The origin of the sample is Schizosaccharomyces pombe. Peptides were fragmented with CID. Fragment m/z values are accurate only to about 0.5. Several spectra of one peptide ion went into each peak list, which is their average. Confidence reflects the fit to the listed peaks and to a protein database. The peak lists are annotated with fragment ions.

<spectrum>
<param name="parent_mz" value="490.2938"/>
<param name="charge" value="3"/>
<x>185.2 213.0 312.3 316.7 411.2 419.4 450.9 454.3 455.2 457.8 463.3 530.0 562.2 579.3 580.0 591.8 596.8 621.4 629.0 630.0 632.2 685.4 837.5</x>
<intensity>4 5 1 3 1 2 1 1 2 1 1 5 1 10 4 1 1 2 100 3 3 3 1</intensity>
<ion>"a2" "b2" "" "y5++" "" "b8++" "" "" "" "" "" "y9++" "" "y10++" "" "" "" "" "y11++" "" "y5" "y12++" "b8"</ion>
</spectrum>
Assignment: VIVVANLKPVNM[Oxidation]R
Probability correct: 99%
Bonds covered: 5 of 12 | From protein: tRNA-aminoacylation cofactor arc1 (SPAC30C2.04, Q9P6K7) | Protein's organism: Schizosaccharomyces pombe | Order taken from the database: A5-K8, P9-R13